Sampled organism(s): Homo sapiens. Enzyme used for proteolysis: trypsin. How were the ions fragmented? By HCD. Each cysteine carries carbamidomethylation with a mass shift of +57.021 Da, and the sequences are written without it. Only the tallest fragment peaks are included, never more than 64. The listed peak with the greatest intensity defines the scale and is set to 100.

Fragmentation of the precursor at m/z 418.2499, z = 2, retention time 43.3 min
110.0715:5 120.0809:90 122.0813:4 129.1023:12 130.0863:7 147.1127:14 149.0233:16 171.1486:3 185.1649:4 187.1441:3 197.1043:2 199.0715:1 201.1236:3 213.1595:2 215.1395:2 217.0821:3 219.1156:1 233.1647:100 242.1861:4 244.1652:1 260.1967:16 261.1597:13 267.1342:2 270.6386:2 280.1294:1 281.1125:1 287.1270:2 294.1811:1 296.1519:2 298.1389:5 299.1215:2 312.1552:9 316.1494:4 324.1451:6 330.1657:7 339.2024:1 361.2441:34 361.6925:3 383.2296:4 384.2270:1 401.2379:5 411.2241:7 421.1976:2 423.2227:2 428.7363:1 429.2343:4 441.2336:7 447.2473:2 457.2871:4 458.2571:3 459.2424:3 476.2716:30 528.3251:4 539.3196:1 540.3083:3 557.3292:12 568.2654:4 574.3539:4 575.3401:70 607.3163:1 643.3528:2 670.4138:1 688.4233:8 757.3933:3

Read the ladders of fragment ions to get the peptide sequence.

Converting the precursor at m/z 418.2499 (2+) to neutral mass gives 834.485 Da.

y ladder, read from the C-terminal end, beginning with water plus a proton (19.018):
y1 147.1127: +128.0949 = K
y2 260.1967: +113.0840 = L/I
y3 361.2441: +101.0474 = T
y4 476.2716: +115.0275 = a mass that would fit D
y5 575.3401: +99.0685 = V
y6 688.4233: +113.0832 = L/I
Step from the last y ion to MH+: 147.07 = F

So far the sequence reads FLV[115.0275]TLK, with masses in place of the unread parts. L = Leu or Ile.

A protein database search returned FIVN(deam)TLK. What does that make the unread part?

N(deam) weighs 115.027, for the gap of 115.0275.
Total: 834.485 Da calculated, 834.485 Da from the precursor.

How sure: 95%
Labelled peaks: 120.08 [Imm-F], 129.10 [y(1)-H2O], 130.09 [y(1)-NH3], 147.11 [y(1)], 185.16 [internal-IV-CO], 187.14 [internal-TL-CO], 199.07 [internal-N(deam)T-H2O], 213.16 [internal-IV], 215.14 [internal-TL], 217.08 [internal-N(deam)T], 233.16 [a(2)], 242.19 [y(2)-H2O], 260.20 [y(2)], 261.16 [b(2)], 298.14 [internal-VN(deam)T-H2O], 312.16 [internal-N(deam)TL-H2O], 316.15 [internal-VN(deam)T], 330.17 [internal-N(deam)TL], 361.24 [y(3)], 429.23 [internal-IVN(deam)T], 458.26 [y(4)-H2O], 459.24 [y(4)-NH3], 476.27 [y(4)], 557.33 [y(5)-H2O], 575.34 [y(5)], 670.41 [y(6)-H2O], 688.42 [y(6)]